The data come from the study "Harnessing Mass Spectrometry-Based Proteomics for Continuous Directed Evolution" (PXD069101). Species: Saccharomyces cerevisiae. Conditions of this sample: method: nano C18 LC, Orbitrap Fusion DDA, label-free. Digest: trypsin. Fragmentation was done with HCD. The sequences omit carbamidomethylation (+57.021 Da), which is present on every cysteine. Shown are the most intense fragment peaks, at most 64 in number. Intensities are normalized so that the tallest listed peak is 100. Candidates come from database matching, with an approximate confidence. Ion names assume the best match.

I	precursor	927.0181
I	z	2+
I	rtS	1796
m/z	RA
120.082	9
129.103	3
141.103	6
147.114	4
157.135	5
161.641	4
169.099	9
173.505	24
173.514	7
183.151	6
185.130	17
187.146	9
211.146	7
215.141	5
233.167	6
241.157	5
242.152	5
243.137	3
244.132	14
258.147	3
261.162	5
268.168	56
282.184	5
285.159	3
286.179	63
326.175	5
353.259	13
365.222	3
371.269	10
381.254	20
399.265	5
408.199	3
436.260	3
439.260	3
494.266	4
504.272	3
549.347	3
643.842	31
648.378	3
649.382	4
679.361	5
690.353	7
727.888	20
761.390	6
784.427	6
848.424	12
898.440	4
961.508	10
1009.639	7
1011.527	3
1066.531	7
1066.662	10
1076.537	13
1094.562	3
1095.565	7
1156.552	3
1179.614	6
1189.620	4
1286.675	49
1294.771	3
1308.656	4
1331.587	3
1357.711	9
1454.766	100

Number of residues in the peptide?
It has 17 residues.

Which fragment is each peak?
129.103 [y1-H2O], 141.103 [internal-PA-CO], 147.114 [y1], 157.135 [a2], 169.099 [internal-PA], 183.151 [internal-LP-CO], 185.130 [b2], 187.146 [internal-TL-CO], 211.146 [internal-LP], 215.141 [internal-TL], 243.137 [internal-IE], 258.147 [y2-H2O], 268.168 [b3-H2O], 282.184 [internal-LPA], 286.179 [b3], 326.175 [internal-PLD], 371.269 [a4], 381.254 [b4-H2O], 399.265 [b4], 439.260 [internal-PLDL], 494.266 [internal-PAPLD], 504.272 [y4], 549.347 [b6-H2O], 643.842 [y11²⁺], 679.361 [y12²⁺], 690.353 [y5], 727.888 [y13²⁺], 761.390 [y6], 784.427 [y14²⁺], 848.424 [y7], 961.508 [y8], 1076.537 [y9], 1189.620 [y10], 1286.675 [y11], 1357.711 [y12], 1454.766 [y13]

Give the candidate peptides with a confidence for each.
LATLPAPLDLSAWDIEK
Posterior probability: 0.99
Runners-up: -

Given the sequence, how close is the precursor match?
Since the calculated m/z is 927.0064, the error works out to +12.6 ppm.

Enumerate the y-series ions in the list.
y1, y4, y5, y6, y7, y8, y9, y10, y11, y12, y13 and y14.

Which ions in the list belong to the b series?
b2, b3 and b4.